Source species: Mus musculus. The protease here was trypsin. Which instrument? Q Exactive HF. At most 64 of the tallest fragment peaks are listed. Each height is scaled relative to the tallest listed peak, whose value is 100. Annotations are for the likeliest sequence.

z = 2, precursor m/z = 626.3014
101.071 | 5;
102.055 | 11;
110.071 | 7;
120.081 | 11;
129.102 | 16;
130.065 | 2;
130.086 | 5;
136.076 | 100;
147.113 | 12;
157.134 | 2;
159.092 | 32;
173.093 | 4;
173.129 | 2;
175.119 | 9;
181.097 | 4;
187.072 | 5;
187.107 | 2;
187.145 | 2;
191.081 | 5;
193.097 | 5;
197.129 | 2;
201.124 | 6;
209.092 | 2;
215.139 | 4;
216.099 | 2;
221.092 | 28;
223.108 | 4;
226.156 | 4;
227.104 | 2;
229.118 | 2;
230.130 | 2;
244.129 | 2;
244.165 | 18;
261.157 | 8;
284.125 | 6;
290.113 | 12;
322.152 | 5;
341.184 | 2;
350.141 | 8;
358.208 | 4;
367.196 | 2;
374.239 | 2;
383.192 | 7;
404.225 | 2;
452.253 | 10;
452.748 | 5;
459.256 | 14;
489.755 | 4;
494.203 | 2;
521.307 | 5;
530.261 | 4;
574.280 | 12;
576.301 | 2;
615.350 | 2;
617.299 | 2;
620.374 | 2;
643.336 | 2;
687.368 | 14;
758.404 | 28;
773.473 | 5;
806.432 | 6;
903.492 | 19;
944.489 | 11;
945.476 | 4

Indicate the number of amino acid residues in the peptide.
Residues: 11.

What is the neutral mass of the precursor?
It is 1250.588 Da, since (m/z − 1.00728) × 2 gives that value.

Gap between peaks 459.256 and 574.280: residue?
The gap is 115.024, which matches aspartate (D), residue mass 115.027.

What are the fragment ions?
y1-H2O at 129.102, y1-NH3 at 130.086, imm(Y) at 136.076, y1 at 147.113, imm(W) at 159.092, int. ID-CO at 201.124, int. TN at 216.099, y2-H2O at 226.156, int. ID at 229.118, y2 at 244.165, b3-H2O at 290.113, y3-NH3 at 341.184, y3 at 358.208, y4 at 459.256, b4 at 494.203, y5 at 574.280, prec-H2O 2+ at 617.299, y6 at 687.368, y7 at 758.404, y8 at 944.489

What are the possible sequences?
{"GSYWAIDTNPK": "99%"}

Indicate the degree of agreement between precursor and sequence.
The theoretical m/z is 626.3039, which gives an error of -3.9 ppm.